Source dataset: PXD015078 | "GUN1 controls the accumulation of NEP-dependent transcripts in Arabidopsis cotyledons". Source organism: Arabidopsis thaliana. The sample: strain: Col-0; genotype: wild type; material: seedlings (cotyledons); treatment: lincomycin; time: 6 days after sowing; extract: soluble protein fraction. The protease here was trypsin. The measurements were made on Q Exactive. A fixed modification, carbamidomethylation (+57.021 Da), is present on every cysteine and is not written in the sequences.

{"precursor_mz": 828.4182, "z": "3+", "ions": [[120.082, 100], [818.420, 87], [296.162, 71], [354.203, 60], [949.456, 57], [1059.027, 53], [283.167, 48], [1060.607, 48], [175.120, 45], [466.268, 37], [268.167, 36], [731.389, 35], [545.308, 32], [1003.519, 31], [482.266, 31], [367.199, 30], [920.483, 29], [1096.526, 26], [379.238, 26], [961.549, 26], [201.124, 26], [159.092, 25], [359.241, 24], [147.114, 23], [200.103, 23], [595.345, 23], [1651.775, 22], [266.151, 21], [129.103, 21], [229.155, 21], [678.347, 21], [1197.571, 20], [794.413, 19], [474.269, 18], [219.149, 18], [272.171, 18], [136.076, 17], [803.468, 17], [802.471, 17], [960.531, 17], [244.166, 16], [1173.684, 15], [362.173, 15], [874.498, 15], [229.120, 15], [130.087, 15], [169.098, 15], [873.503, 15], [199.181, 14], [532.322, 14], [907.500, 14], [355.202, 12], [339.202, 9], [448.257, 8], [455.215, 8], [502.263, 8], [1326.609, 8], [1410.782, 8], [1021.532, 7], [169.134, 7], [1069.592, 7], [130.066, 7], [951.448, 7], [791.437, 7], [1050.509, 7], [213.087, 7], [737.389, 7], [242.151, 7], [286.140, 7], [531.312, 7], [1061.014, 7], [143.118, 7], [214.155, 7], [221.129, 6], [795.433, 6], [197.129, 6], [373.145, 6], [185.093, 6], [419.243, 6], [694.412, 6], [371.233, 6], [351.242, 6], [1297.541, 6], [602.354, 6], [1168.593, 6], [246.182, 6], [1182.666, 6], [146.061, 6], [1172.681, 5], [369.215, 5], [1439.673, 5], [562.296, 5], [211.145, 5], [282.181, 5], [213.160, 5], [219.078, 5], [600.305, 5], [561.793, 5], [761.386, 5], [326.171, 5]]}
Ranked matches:
#1 (-17.03)-QALAPPALSPDLETFMSWADAIR (99%)
PTMs: cyclisation to pyroglutamate on the N-terminus; Precursor mass error: +5.0 ppm; Cleavages seen: 13 of 22; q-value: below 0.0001; Residues the ladder does not order: Q1-L3, P5-S9, P10-L12, A21-I22
Peak identities: 120.082 (Imm-F); 159.092 (Imm-W); 175.120 (y1); 229.120 (y4-17^2+); 266.151 (internal APP); 268.167 (a3); 282.181 (internal LAP); 296.162 (b3); 326.171 (internal PDL); 339.202 (a4); 359.241 (y3); 367.199 (b4); 369.215 (internal PALS); 379.238 (internal LAPP); 455.215 (internal PDLE); 466.268 (internal PPALS); 474.269 (y4); 545.308 (y5); 731.389 (y6); 818.420 (y7); 949.456 (y8); 1050.509 (y19-17^2+); 1059.027 (y19^2+); 1096.526 (y9); 1197.571 (y10); 1326.609 (y11); 1651.775 (y14)